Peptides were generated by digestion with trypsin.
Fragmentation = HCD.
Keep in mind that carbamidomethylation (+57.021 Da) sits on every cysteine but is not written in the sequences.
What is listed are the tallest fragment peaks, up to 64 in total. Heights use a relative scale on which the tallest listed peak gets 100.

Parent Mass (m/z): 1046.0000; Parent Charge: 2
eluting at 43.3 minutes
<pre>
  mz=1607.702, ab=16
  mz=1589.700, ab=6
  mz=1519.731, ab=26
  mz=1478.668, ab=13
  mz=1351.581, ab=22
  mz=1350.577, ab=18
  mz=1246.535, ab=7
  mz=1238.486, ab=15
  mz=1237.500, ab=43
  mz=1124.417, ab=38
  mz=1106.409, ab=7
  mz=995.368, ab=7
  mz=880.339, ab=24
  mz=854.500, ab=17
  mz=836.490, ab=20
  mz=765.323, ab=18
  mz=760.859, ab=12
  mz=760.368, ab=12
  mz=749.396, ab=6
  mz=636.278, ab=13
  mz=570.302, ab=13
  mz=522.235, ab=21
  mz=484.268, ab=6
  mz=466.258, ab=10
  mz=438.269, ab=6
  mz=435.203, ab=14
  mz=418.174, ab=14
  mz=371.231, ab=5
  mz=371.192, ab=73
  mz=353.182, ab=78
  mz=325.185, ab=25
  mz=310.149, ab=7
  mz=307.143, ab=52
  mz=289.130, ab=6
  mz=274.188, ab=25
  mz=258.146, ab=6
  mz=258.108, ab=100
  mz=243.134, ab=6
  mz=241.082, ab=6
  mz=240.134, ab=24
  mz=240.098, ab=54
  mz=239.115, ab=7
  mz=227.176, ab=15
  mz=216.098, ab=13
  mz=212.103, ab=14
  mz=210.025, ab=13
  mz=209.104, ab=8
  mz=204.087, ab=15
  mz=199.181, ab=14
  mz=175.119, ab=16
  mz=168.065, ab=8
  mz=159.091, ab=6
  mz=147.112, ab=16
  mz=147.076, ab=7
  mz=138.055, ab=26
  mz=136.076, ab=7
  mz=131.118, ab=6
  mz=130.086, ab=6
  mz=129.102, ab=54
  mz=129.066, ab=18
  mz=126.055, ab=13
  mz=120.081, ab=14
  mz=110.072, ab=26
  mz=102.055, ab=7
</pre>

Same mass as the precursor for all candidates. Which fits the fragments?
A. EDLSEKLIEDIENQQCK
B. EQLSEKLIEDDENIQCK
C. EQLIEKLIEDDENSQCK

Option C.

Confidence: very high, 99%
Interpreted peaks: y1 (147.112), y2 (307.143), y3 (435.203), y4 (522.235), y5 (636.278), y6 (765.323), y7 (880.339), y8 (995.368), y9 (1124.417), y10 (1237.500), y11 (1350.577), y12 (1478.668), y13 (1607.702), b2 (258.108), b3 (371.192), b4 (484.268), b7 (854.500), y1-H2O (129.102), y1-NH3 (130.086), y2-H2O (289.130), y3-NH3 (418.174), y9-H2O (1106.409), y13-H2O (1589.700), b2-H2O (240.098), b2-NH3 (241.082), b3-H2O (353.182), b4-H2O (466.258), b7-H2O (836.490), a1 (102.055), LI-CO internal (199.181), SQ internal (216.098), LI internal (227.176), EK-H2O internal (240.134), IE internal (243.134), EK internal (258.146), IEK internal (371.231), y11+i (1351.581)